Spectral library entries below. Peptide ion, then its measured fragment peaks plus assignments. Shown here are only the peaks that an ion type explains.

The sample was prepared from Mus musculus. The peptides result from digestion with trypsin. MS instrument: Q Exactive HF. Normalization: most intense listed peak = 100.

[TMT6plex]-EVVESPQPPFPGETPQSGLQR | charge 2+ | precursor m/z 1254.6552
120.081   12% imm. F, 175.119   17% y1, 226.119   16% internal PQ, 230.170   45% tag ion, 331.218   27% a1
342.181   11% internal PPF, 359.213   100% b1, 385.171   6% internal PGET, 430.286   33% a2, 458.281   97% b2
473.284   6% y4, 529.355   15% a3, 557.350   65% b3, 560.315   6% y5, 625.300   6% internal PPFPGE
658.398   19% a4, 686.393   84% b4, 745.429   15% a5, 755.415   15% b5-H2O, 755.887   12% y14 2+
768.401   7% y7-NH3, 773.425   51% b5, 785.427   26% y7, 886.475   19% y8, 970.543   12% a7
998.538   22% b7, 1152.568   5% y11-NH3, 1169.592   30% y11, 1413.713   11% y13, 1493.752   8% y14-NH3
1510.766   26% y14, 1511.769   29% y14 isotope, 1735.880   8% y16, 1736.880   12% y16 isotope
Assignment confidence: very high

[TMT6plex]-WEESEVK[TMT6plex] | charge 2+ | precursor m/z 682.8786
102.055   3% imm. E, 230.170   100% tag ion, 376.276   34% y1, 388.255   7% a1, 416.251   9% b1
475.345   14% y2, 517.300   4% a2, 545.292   11% b2, 604.390   5% y3, 646.342   4% a3
674.335   9% b3, 691.419   8% y4, 761.369   5% b4, 820.462   5% y5, 862.416   6% a5
890.410   16% b5, 949.506   7% y6, 989.480   5% b6
Assignment confidence: very high